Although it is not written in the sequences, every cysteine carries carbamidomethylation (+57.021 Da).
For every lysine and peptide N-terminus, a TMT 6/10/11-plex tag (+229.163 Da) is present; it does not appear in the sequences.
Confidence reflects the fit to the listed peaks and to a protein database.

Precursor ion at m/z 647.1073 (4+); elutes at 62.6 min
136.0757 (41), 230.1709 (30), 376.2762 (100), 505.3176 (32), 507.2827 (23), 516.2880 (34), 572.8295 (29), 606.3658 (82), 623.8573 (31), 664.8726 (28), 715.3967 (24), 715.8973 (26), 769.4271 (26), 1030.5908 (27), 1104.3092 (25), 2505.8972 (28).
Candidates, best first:
#1 RSESLQTITTTLAGQYTEK (0.90)
Explained intensity: 81%
Backbone bonds with an ion: 6 of 18
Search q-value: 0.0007
Observed mass: 2584.400 Da
Order not shown by the fragments: R1-T7, T9-Q15
What each peak is: 136.0757: imm. Y, 230.1709: cleaved tag, 376.2762: y1, 505.3176: y2, 507.2827: b7-H2O 2+, 516.2880: b7 2+, 572.8295: b8 2+, 606.3658: y3, 664.8726: b10-H2O 2+, 715.3967: b11-H2O 2+, 715.8973: b11-H2O 2+ iso1, 769.4271: y4

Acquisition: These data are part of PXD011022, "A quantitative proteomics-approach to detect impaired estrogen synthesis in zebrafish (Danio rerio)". The sample was sourced from Danio rerio. Experimental condition: material: liver; time: 21 days exposure. Digestion: trypsin. Which instrument? Q Exactive.